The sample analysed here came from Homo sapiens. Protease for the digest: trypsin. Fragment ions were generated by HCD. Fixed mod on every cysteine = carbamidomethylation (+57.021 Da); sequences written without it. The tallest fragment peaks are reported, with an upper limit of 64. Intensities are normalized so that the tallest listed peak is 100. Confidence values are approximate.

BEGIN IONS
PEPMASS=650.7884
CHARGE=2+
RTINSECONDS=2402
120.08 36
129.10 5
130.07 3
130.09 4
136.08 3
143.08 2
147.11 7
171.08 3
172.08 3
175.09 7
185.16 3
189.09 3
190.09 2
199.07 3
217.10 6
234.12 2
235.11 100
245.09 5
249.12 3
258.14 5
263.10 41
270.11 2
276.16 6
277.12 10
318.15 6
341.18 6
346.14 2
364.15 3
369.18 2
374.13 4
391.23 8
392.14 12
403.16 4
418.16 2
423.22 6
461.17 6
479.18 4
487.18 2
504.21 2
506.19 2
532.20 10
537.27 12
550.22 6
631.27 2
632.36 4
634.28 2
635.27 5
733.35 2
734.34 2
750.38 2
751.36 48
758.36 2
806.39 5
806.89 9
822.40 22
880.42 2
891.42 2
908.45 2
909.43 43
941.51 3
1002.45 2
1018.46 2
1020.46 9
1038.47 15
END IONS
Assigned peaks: 147.11 [y1 +K] | 276.16 [y2 +E] | 423.22 [y3 +F] | 537.27 [y4 +N] | 751.36 [y6 +VN[Deamidated]] | 822.40 [y7 +A] | 909.43 [y8 +S] | 1038.47 [y9 +E] | 263.10 [b2 +DF] | 392.14 [b3 +E] | 479.18 [b4 +S] | 550.22 [b5 +A] | 129.10 [y1-H2O] | 130.09 [y1-NH3] | 258.14 [y2-H2O] | 634.28 [y5-H2O] | 635.27 [y5-NH3] | 733.35 [y6-H2O] | 891.42 [y8-H2O] | 1020.46 [y9-H2O] | 245.09 [b2-H2O] | 374.13 [b3-H2O] | 461.17 [b4-H2O] | 532.20 [b5-H2O] | 631.27 [b6-H2O] | 235.11 [a2] | 364.15 [a3] | 249.12 [int(FE-CO)] | 277.12 [int(FE)] | 506.19 [int(N[Deamidated]NFE)] | 120.08 [immonium F]
Interpretation: DFESAVN[Deamidated]NFEK
Assignment confidence: strong
Could also be: DFESAVNN[Deamidated]FEK, very weak
Too few site-determining ions to place the modification firmly.
Monoisotopic mass: 1299.5619 Da
Residues whose order the peaks leave open: D1-F2, V6-N7